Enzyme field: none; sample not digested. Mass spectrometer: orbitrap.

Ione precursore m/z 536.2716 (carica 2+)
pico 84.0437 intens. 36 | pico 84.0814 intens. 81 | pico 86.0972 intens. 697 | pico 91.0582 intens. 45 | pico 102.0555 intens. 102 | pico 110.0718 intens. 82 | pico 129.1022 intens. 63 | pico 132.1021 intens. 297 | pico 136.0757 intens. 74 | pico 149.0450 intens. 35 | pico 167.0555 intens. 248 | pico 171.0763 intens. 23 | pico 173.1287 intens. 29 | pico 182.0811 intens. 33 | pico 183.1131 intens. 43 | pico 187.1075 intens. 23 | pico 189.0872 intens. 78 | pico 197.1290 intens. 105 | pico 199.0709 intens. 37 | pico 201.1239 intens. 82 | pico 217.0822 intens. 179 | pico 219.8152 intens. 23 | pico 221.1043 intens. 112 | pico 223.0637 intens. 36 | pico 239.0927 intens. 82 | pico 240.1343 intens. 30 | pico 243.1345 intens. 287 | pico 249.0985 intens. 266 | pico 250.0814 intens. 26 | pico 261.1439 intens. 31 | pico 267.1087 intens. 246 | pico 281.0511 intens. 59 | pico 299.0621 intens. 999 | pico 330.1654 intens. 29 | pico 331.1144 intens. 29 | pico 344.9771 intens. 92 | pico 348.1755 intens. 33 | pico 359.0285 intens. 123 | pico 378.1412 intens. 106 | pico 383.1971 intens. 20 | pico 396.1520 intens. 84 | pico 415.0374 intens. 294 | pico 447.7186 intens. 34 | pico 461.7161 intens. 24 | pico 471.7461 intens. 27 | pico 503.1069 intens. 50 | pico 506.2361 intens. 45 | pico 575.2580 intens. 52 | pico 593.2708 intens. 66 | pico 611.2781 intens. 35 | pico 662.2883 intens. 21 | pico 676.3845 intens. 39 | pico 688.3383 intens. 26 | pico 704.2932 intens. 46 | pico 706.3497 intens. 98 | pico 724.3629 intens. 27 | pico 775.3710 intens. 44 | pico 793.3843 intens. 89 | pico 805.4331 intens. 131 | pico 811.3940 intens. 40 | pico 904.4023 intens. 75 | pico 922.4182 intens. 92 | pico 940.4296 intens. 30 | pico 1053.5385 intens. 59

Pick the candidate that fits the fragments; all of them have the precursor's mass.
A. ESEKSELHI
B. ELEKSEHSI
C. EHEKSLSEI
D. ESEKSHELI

C = EHEKSLSEI. Count the b and y ions that match: 4 for A, 4 for B, 12 for C and 4 for D.

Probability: 99%
Interpreted peaks:
132.1021: y1
261.1439: y2
348.1755: y3
676.3845: y6
805.4331: y7
471.7461: y8++
267.1087: b2
396.1520: b3
611.2781: b5
724.3629: b6
811.3940: b7
940.4296: b8
243.1345: y2-H2O
330.1654: y3-H2O
249.0985: b2-H2O
378.1412: b3-H2O
506.2361: b4-H2O
593.2708: b5-H2O
706.3497: b6-H2O
793.3843: b7-H2O
922.4182: b8-H2O
461.7161: b8-H2O++
102.0555: a1
173.1287: int(SL-CO)
183.1131: int(SL-H2O)
189.0872: int(SE-CO)
199.0709: int(SE-H2O)
201.1239: int(SL)
217.0822: int(SE)
84.0437: imm E-H2O
84.0814: imm K-NH3
86.0972: imm L/I
110.0718: imm H